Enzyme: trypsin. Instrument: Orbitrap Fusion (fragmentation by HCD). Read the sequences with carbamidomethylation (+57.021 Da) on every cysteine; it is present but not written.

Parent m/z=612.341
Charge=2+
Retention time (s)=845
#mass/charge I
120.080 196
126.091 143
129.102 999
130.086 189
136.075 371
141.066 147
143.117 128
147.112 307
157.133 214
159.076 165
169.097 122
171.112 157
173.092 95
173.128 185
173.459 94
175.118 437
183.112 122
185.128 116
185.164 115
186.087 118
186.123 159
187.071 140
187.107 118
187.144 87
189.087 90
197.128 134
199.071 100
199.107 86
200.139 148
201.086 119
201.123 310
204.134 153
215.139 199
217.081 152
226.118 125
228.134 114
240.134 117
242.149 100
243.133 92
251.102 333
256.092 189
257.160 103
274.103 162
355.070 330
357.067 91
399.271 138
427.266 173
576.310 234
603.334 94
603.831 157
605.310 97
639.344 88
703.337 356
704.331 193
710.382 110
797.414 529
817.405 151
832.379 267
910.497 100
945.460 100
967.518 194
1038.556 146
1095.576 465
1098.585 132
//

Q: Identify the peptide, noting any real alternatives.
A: KGAGISATYTVR 0.99

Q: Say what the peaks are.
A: imm(Y) (136.075) | b2-17 (169.097) | y1 (175.118) | internal GAG (186.087) | b2 (186.123) | b3-17 (240.134) | internal AGI (242.149) | b3 (257.160) | a5 (399.271) | b5 (427.266) | prec-18^2 (603.334) | prec-17^2 (603.831) | y5 (639.344) | y6 (710.382) | y7 (797.414) | y8 (910.497) | y9 (967.518) | y10 (1038.556) | y11 (1095.576)

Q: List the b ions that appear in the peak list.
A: b2, b3 and b5.

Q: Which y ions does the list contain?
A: y1, y5, y6, y7, y8, y9, y10 and y11.

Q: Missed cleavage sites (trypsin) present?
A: 1 altogether: after K1.